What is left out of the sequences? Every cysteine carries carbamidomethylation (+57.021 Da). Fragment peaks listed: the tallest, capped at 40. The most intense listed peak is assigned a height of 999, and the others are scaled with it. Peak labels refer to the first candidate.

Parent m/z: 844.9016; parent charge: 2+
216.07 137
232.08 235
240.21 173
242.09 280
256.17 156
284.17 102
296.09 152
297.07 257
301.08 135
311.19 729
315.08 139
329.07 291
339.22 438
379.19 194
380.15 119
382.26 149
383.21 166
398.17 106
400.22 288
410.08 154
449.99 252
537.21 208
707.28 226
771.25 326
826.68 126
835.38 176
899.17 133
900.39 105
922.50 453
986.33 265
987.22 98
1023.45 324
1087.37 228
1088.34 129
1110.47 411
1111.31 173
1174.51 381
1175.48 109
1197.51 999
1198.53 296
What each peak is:
  311.19 b4-H2O
  1174.51 y11
  771.25 y7
  329.07 b4
  400.22 a5
  242.09 b3
  986.33 y9
  449.99 y8++ or y4
  232.08 y2
  1087.37 y10
  537.21 y5
  379.19 y3
  410.08 b5-H2O
  301.08 a4
  1088.34 y10 isotope
  1175.48 y11 isotope
  987.22 y9 isotope
Sequences that fit:
#1 LGASVSSTSQSM[+15.9949]SAFGR, probability 99%
Theoretical neutral mass: 1687.7835 Da; Error: +3.0 ppm; Bond coverage: 9 of 16; Protein match: Phage shock protein A homolog (ydjF, P54617); Location: 155-171; Precursor neutral mass: 1687.789 Da; Order not fixed by the main ion series: L1-A3, V5-S6, S9-Q10, S11-M12, S13-A14, G16-R17

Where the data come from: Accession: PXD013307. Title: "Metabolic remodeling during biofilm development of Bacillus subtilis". Organism: Bacillus subtilis subsp. subtilis NCIB 3610 = ATCC 6051 = DSM 10. Experimental condition: strain: NCIB 3610; material: pellicle biofilm cells; time: 28 h. Digestion of the proteins employed trypsin. Ion dissociation was performed by HCD. Low-resolution MS/MS; allow 0.5 m/z on fragment masses.